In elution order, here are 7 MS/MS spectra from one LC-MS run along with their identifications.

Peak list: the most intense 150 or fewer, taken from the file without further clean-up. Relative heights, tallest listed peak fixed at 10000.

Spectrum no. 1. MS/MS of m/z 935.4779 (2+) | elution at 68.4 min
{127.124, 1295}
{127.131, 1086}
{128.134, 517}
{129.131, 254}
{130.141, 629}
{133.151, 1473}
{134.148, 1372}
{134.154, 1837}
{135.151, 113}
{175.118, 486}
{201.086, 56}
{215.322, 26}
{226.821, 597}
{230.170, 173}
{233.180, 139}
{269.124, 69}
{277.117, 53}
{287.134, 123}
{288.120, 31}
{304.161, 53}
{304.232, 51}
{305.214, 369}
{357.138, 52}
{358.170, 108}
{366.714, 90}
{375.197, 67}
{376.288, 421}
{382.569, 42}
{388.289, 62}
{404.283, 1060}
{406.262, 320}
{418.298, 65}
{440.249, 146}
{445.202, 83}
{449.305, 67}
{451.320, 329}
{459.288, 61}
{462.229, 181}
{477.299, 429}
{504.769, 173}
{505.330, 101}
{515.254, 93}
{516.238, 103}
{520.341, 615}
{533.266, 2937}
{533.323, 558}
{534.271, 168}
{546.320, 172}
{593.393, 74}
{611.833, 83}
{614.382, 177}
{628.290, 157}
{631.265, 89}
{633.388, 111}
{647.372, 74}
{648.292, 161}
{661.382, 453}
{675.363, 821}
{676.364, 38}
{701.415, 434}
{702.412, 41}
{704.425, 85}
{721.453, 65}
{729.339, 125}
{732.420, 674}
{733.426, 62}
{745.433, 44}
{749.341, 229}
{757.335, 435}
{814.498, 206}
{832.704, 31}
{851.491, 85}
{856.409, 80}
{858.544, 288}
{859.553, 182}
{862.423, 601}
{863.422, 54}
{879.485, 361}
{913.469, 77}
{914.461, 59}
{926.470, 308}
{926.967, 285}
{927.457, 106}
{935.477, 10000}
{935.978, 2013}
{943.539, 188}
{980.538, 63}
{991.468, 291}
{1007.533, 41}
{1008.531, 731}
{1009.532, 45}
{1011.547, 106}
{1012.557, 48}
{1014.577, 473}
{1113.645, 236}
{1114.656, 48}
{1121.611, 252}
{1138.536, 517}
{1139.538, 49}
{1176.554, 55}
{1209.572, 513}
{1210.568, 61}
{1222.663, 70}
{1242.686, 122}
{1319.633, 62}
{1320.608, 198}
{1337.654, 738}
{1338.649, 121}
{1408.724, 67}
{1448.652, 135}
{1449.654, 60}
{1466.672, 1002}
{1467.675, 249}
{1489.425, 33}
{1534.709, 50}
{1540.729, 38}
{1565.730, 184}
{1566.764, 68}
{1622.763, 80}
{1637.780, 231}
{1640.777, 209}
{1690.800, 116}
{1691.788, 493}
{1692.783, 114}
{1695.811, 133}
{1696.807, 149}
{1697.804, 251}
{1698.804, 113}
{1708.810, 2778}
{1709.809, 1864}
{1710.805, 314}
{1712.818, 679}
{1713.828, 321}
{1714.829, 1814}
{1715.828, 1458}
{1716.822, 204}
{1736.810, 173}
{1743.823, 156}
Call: [+304.2071]-VEQAFELTDASAER
ID confidence: near certain, 99%
Assigned peaks: 935.477 parent(2+), 533.266 y5, 935.978 parent(2+) M+1, 134.154 reporter, 133.151 reporter, 134.148 reporter, 127.124 reporter, 127.131 reporter, 404.283 b1, 1466.672 y13, 1008.531 b6, 732.420 b4, 130.141 reporter, 862.423 y8, 533.323 b2, 128.134 reporter, 1138.536 y10, 1209.572 y11, 175.118 y1, 661.382 b3, 376.288 a1, 305.214 tag ion, 879.485 b5, 926.470 parent-H2O(2+), 991.468 y9, 926.967 parent-H2O(2+) M+1, 129.131 reporter, 1121.611 b7, 1467.675 y13 M+1, 749.341 y7, 1320.608 y12-NH3, 462.229 y4, 534.271 y5 M+1, 648.292 y6, 1448.652 y13-H2O, 287.134 y2-NH3, 135.151 reporter, 633.388 a3, 358.170 y3-NH3, 516.238 y5-NH3, 505.330 a2, 515.254 y5-H2O, 631.265 y6-NH3, 704.425 a4, 851.491 a5, 445.202 y4-NH3, 1222.663 b8, 375.197 y3, 1408.724 b10, 980.538 a6, 733.426 b4 M+1, 1210.568 y11 M+1, 1449.654 y13-H2O M+1, 201.086 AE internal, 863.422 y8 M+1, 304.161 y2, 277.117 FE internal, 1139.538 y10 M+1, 1009.532 b6 M+1, 288.120 TDA internal

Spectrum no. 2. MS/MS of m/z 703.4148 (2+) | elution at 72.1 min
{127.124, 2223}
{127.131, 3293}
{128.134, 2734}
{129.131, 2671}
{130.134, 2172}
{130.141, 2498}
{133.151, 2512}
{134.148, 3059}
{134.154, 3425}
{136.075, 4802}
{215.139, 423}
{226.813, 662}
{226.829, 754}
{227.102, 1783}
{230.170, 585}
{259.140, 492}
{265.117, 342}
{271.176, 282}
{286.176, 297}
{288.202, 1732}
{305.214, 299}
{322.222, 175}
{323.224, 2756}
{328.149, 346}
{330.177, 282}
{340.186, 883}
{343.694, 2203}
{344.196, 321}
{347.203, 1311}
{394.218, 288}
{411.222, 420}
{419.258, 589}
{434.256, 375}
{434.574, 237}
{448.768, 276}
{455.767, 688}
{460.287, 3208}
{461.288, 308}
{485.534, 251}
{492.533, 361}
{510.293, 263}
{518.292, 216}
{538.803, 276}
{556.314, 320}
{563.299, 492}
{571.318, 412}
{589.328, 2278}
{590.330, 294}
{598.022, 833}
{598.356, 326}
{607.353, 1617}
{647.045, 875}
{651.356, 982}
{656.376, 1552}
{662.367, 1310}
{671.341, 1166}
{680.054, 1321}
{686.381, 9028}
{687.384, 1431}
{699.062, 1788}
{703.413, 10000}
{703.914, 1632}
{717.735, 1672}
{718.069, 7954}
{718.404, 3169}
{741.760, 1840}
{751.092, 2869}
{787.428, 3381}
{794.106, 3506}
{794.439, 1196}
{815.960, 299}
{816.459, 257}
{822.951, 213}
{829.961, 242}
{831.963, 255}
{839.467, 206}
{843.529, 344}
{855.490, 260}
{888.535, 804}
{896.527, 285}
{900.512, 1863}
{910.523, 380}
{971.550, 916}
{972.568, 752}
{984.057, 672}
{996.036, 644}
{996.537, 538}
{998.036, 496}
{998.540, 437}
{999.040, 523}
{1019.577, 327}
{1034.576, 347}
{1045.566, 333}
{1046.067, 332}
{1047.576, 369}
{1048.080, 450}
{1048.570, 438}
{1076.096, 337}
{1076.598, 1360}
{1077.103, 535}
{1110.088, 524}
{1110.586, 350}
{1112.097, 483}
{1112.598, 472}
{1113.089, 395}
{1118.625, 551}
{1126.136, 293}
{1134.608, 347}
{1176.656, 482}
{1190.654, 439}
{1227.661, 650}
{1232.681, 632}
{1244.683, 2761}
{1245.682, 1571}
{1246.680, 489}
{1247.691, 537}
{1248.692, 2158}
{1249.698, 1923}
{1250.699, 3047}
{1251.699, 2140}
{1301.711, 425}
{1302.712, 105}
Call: [+304.2071]-EEVLLTEIR
ID confidence: very likely, 90%
Assigned peaks: 703.413 parent(2+), 134.154 reporter, 127.131 reporter, 134.148 reporter, 128.134 reporter, 129.131 reporter, 133.151 reporter, 130.141 reporter, 127.124 reporter, 130.134 reporter, 288.202 y2, 703.914 parent(2+) M+1, 662.367 b3, 888.535 b5, 972.568 y8, 1118.625 b7, 563.299 b2, 434.256 b1, 843.529 y7, 305.214 tag ion, 271.176 y2-NH3, 518.292 y4

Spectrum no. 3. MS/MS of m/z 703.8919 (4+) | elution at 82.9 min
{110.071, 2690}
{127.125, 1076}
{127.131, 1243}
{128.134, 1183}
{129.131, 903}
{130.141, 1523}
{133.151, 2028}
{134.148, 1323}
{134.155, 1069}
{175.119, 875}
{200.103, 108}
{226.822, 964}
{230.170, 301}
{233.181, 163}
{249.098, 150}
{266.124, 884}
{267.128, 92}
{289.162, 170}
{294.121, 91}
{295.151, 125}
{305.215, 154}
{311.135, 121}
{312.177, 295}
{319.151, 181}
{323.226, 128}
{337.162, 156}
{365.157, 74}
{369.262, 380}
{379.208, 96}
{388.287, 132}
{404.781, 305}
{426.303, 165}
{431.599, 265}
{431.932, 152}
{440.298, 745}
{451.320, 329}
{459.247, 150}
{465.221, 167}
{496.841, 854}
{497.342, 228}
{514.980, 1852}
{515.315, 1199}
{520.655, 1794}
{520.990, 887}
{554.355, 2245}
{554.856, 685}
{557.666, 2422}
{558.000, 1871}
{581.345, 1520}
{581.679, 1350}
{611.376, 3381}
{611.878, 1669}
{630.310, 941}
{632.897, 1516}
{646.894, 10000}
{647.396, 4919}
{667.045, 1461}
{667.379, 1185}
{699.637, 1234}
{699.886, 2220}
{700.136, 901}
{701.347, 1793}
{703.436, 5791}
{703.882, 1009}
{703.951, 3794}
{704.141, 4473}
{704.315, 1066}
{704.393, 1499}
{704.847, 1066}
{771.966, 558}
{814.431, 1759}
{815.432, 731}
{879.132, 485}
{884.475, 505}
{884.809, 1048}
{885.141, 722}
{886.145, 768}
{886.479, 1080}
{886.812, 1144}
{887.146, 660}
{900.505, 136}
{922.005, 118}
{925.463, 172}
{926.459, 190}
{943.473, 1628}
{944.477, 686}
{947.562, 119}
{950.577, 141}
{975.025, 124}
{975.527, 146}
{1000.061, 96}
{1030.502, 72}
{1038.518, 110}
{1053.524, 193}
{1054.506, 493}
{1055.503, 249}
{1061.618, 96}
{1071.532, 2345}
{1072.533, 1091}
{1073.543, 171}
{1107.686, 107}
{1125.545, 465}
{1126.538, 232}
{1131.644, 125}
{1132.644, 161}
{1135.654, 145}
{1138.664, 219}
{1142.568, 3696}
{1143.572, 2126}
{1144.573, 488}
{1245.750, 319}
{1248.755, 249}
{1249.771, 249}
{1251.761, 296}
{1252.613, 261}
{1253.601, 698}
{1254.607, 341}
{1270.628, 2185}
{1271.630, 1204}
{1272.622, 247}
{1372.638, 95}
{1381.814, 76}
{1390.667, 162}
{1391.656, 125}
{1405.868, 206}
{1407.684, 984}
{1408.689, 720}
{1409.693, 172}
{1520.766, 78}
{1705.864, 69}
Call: [+304.2071]-K[+304.2071]AAIDNAIHQAQELANGFHR
ID confidence: near certain, 99%
Assigned peaks: 646.894 b7(2+), 647.396 b7(2+) M+1, 1142.568 y10, 611.376 b6(2+), 110.071 immonium H, 557.666 b10(3+), 1071.532 y9, 554.355 b5(2+), 699.886 parent-NH3(4+) M+1, 1270.628 y11, 1143.572 y10 M+1, 133.151 reporter, 558.000 b10(3+) M+1, 514.980 b9(3+), 701.347 y6, 814.431 y7, 611.878 b6(2+) M+1, 943.473 y8, 130.141 reporter, 581.345 b11(3+), 667.045 b13(3+), 581.679 b11(3+) M+1, 134.148 reporter, 127.131 reporter, 699.637 parent-NH3(4+), 1271.630 y11 M+1, 515.315 b9(3+) M+1, 667.379 b13(3+) M+1, 128.134 reporter, 1072.533 y9 M+1, 127.125 reporter, 134.155 reporter, 1407.684 y12, 630.310 y5, 129.131 reporter, 700.136 parent-NH3(4+) M+2, 266.124 HQ internal, 175.119 y1, 496.841 b4(2+), 440.298 b3(2+), 815.432 y7 M+1, 1408.689 y12 M+1, 1253.601 y11-NH3, 944.477 y8 M+1, 554.856 b5(2+) M+1, 771.966 b9(2+), 1054.506 y9-NH3, 1144.573 y10 M+2, 1125.545 y10-NH3, 369.262 b1(2+), 1254.607 y11-NH3 M+1, 404.781 b2(2+), 312.177 y2, 1252.613 y11-H2O, 1055.503 y9-NH3 M+1, 1272.622 y11 M+2, 497.342 b4(2+) M+1, 1405.868 b8, 1053.524 y9-H2O, 926.459 y8-H2O M+1, 1409.693 y12 M+2, 925.463 y8-H2O, 1073.543 y9 M+2, 465.221 HQAQ internal, 1390.667 y12-NH3, 337.162 HQA internal, 305.215 tag ion, 459.247 y3, 295.151 y2-NH3, 1038.518 y19(2+), 200.103 QA internal, 379.208 IHQ internal, 1000.061 b13(2+), 267.128 HQ internal M+1, 1520.766 y13, 1705.864 y15

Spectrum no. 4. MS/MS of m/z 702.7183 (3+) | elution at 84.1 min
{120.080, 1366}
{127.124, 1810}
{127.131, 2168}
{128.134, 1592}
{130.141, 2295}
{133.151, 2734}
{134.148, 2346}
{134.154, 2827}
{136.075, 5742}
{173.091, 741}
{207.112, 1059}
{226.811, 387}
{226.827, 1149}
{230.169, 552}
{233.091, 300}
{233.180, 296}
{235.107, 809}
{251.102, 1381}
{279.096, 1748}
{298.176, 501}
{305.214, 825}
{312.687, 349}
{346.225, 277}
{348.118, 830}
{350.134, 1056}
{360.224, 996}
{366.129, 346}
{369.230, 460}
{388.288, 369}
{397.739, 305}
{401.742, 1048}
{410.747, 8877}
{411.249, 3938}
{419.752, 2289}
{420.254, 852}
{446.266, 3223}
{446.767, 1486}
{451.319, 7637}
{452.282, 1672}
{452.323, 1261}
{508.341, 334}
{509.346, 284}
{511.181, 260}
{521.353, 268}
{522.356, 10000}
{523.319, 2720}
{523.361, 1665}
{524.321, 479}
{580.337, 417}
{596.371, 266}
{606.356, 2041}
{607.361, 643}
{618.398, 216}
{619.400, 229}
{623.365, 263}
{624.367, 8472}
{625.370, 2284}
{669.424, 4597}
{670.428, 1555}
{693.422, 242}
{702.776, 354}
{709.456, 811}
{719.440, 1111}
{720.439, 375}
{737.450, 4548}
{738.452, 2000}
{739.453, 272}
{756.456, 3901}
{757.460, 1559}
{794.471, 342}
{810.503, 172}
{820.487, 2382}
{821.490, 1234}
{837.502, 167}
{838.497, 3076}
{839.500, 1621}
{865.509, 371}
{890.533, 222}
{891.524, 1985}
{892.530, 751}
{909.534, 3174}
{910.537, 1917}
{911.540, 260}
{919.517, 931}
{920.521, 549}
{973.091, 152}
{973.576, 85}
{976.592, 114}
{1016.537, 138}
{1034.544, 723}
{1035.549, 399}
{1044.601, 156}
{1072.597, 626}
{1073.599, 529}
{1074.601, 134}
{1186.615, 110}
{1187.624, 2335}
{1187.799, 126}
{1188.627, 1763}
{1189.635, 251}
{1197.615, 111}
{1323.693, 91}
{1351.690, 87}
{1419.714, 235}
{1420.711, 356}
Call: [+304.2071]-FATITAYDYSFAK[+304.2071]
ID confidence: near certain, 99%
Assigned peaks: 522.356 y2, 624.367 b3, 451.319 y1, 136.075 immonium Y, 669.424 y3, 737.450 b4, 756.456 y4, 909.534 b6, 838.497 b5, 134.154 reporter, 133.151 reporter, 523.319 b2, 820.487 b5-H2O, 134.148 reporter, 1187.624 b8, 130.141 reporter, 625.370 b3 M+1, 127.131 reporter, 606.356 b3-H2O, 738.452 b4 M+1, 891.524 b6-H2O, 910.537 b6 M+1, 127.124 reporter, 1188.627 b8 M+1, 279.096 YD internal, 452.282 b1, 523.361 y2 M+1, 839.500 b5 M+1, 128.134 reporter, 757.460 y4 M+1, 670.428 y3 M+1, 251.102 YS internal, 120.080 immonium F, 452.323 y1 M+1, 821.490 b5-H2O M+1, 719.440 b4-H2O, 207.112 AY-CO internal, 350.134 AYD internal, 919.517 y5, 348.118 DYS-H2O internal, 305.214 tag ion, 709.456 a4, 235.107 AY internal, 892.530 b6-H2O M+1, 173.091 AT internal, 1034.544 y6, 607.361 b3-H2O M+1, 1072.597 b7, 920.521 y5 M+1, 1073.599 b7 M+1, 524.321 b2 M+1, 1035.549 y6 M+1, 720.439 b4-H2O M+1, 1420.711 b10-H2O M+1, 366.129 DYS internal, 233.091 YS-H2O internal, 739.453 b4 M+2, 596.371 a3, 911.540 b6 M+2, 1189.635 b8 M+2, 1419.714 b10-H2O, 810.503 a5, 1044.601 a7, 1016.537 y6-H2O, 1074.601 b7 M+2, 1197.615 y7, 1351.690 y9-H2O

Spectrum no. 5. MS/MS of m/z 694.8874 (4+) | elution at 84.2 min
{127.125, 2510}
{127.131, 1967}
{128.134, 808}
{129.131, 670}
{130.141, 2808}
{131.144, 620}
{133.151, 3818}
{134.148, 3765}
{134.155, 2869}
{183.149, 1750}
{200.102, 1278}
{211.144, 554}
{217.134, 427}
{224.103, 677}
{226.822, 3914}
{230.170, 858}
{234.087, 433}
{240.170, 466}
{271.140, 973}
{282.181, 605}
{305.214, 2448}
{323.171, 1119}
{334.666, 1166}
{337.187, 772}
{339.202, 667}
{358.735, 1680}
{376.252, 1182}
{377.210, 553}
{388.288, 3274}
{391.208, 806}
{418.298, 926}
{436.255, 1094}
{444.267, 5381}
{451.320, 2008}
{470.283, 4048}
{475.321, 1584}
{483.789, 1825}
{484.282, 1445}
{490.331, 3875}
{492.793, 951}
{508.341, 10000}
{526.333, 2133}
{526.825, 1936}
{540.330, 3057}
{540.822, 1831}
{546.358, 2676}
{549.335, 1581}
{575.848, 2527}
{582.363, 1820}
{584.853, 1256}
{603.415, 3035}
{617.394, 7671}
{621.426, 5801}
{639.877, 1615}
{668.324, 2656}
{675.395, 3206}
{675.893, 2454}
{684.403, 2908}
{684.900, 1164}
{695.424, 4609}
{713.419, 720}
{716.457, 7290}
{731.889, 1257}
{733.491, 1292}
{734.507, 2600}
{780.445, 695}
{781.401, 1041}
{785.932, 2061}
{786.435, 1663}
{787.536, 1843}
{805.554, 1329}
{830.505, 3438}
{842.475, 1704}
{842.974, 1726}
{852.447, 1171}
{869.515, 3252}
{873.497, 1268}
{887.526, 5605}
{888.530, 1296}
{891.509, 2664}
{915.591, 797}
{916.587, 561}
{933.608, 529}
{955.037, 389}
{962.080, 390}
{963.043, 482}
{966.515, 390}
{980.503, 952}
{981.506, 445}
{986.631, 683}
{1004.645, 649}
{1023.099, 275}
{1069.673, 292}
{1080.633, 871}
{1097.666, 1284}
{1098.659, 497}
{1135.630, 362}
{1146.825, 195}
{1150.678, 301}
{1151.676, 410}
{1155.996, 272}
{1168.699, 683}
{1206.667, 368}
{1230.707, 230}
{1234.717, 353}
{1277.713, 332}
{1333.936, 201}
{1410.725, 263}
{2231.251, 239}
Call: [+304.2071]-M[+15.9949]TDIAQLLGK[+304.2071]DADNLLQHR
ID confidence: very likely, 90%
Assigned peaks: 133.151 reporter, 134.148 reporter, 134.155 reporter, 130.141 reporter, 668.324 b3, 127.125 reporter, 305.214 tag ion, 785.932 y11(2+), 127.131 reporter, 842.974 y12(2+) M+1, 842.475 y12(2+), 786.435 y11(2+) M+1, 852.447 b5, 781.401 b4, 980.503 b6, 128.134 reporter, 780.445 y6, 129.131 reporter, 131.144 reporter, 963.043 y14(2+), 981.506 b6 M+1, 966.515 y8, 1206.667 b8

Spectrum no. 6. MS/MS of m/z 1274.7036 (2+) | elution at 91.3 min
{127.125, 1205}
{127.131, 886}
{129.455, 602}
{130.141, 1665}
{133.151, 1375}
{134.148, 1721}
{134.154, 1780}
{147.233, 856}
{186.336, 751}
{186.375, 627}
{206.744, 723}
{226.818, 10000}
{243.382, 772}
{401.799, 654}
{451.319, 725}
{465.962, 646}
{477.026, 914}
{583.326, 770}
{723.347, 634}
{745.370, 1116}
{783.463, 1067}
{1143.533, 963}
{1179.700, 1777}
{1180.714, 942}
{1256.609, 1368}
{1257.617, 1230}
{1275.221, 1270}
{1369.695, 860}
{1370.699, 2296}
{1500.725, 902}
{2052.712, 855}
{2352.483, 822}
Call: [+304.2071]-MFSNTEELLPVISFNAK[+304.2071]
ID confidence: very likely, 90%
Assigned peaks: 134.154 reporter, 1179.700 y8, 134.148 reporter, 130.141 reporter, 133.151 reporter, 1256.609 b8, 1257.617 b8 M+1, 127.125 reporter, 783.463 y4, 1143.533 b7, 1180.714 y8 M+1, 127.131 reporter, 1369.695 b9, 583.326 b2, 451.319 y1

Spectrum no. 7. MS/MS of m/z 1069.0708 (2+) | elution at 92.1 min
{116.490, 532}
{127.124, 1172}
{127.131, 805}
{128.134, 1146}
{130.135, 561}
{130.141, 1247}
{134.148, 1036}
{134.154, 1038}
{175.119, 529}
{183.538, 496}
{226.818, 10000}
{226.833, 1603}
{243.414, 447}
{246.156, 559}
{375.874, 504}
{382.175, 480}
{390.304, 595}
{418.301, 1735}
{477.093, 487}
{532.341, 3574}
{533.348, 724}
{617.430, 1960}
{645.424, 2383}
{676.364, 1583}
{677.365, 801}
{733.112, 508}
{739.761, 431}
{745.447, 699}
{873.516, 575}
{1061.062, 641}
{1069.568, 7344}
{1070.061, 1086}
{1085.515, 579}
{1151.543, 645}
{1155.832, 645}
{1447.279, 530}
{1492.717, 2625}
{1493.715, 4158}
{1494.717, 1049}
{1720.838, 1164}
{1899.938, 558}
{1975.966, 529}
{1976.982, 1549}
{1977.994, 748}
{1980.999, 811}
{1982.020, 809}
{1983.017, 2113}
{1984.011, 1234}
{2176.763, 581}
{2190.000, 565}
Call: [+304.2071]-LNIPMLSAAMDTVTEAR
ID confidence: near certain, 99%
Assigned peaks: 1493.715 y14 M+1, 532.341 b2, 1492.717 y14, 645.424 b3, 617.430 a3, 418.301 b1, 676.364 y6, 130.141 reporter, 127.124 reporter, 128.134 reporter, 1494.717 y14 M+2, 134.154 reporter, 134.148 reporter, 127.131 reporter, 677.365 y6 M+1, 533.348 b2 M+1, 1151.543 y11, 390.304 a1, 873.516 b5, 130.135 reporter, 246.156 y2, 175.119 y1

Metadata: Digestion of the proteins employed trypsin. The mass spectrometer used for acquisition was Orbitrap Fusion Lumos.